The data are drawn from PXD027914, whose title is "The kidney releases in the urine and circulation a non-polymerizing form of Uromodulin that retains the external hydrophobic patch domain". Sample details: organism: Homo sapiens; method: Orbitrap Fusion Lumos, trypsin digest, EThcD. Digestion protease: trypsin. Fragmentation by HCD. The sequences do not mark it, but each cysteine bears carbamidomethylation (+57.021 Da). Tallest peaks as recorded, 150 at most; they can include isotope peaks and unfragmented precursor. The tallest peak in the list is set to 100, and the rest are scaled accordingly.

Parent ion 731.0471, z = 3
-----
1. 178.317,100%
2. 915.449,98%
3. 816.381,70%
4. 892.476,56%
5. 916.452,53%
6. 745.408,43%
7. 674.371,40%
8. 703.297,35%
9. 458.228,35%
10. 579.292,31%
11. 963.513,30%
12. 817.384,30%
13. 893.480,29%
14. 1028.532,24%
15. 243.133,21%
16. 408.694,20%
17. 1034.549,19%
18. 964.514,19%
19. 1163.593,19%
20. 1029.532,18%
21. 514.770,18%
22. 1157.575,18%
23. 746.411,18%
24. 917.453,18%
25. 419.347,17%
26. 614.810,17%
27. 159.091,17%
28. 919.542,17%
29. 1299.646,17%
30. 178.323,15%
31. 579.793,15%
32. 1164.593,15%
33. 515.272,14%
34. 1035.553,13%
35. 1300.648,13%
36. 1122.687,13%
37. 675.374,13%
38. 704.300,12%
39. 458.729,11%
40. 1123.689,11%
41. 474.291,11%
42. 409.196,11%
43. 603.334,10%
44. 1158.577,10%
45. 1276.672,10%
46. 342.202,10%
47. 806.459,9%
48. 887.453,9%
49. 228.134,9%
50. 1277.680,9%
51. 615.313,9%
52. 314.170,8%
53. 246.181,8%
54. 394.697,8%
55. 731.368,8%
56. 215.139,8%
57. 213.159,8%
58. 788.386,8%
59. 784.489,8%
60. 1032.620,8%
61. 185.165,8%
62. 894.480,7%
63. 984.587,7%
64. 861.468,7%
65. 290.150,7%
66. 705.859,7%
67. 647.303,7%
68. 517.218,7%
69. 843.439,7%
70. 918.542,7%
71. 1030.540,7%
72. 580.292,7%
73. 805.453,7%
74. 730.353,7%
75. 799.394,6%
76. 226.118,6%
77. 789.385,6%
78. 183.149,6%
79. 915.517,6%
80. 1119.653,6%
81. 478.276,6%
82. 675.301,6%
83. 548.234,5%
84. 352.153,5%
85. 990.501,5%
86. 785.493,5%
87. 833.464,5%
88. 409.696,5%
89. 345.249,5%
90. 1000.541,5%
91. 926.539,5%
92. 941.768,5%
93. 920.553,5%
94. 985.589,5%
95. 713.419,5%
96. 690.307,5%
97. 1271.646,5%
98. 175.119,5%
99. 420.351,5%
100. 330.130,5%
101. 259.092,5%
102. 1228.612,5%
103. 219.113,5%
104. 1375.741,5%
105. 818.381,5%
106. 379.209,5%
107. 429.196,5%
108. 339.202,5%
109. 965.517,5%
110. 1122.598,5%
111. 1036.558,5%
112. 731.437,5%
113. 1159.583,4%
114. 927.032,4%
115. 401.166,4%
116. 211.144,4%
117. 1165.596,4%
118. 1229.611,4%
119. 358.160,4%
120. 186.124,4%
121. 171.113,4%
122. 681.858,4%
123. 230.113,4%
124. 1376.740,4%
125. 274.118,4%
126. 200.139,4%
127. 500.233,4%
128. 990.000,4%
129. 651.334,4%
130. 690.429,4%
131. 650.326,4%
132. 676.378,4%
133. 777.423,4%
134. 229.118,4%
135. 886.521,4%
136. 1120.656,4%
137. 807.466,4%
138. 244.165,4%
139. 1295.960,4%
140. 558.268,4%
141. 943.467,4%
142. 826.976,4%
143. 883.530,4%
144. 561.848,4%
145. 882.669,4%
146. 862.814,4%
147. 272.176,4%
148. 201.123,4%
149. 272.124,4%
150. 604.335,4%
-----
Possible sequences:
1) RAECWIVLEAAFAAEEVVK [0.99]
PTMs: only the fixed ones | Precursor error: +2.3 ppm | Explained intensity: 71% | Backbone bonds with an ion: 14 of 18 | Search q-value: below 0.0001 | Neutral mass: 2190.119 Da | Order not fixed by the main ion series: R1-C4, V18-K19
Annotated peaks:
915.449  b7
816.381  b6
892.476  y8
916.452  b7 M+1
745.408  y7
674.371  y6
703.297  b5
458.228  b7²⁺
579.292  b9²⁺
963.513  y9
817.384  b6 M+1
893.480  y8 M+1
1028.532  b8
243.133  int. LE
408.694  b6²⁺
1034.549  y10
964.514  y9 M+1
1163.593  y11
1029.532  b8 M+1
514.770  b8²⁺
1157.575  b9
746.411  y7 M+1
917.453  b7 M+2
614.810  b10²⁺
159.091  W immonium
1299.646  b11
579.793  b9²⁺ M+1
1164.593  y11 M+1
515.272  b8²⁺ M+1
1035.553  y10 M+1
1300.648  b11 M+1
675.374  y6 M+1
704.300  b5 M+1
458.729  b7²⁺ M+1
474.291  y4
409.196  b6²⁺ M+1
603.334  y5
1158.577  b9 M+1
1276.672  y12
342.202  int. VLE
887.453  a7
1277.680  y12 M+1
615.313  b10²⁺ M+1
314.170  int. LEA
246.181  y2
215.139  int. LE-CO
213.159  int. IV
788.386  a6
185.165  int. IV-CO
894.480  y8 M+2
290.150  int. AAF
517.218  b4
1030.540  b8 M+2
580.292  b9²⁺ M+2
789.385  a6 M+1
675.301  a5
352.153  b5²⁺
409.696  b6²⁺ M+2
345.249  y3
1000.541  a8
1271.646  a11
330.130  int. AEE
259.092  int. EE
1228.612  b10
219.113  int. AF
1375.741  y13
818.381  b6 M+2
429.196  int. AEEV
965.517  y9 M+2
1036.558  y10 M+2
1159.583  b9 M+2
401.166  int. AAEE
1165.596  y11 M+2
1229.611  b10 M+1
358.160  int. EEV
1376.740  y13 M+1
650.326  b11²⁺
676.378  y6 M+2
229.118  int. EV
201.123  int. EV-CO
272.124  int. EAA
604.335  y5 M+1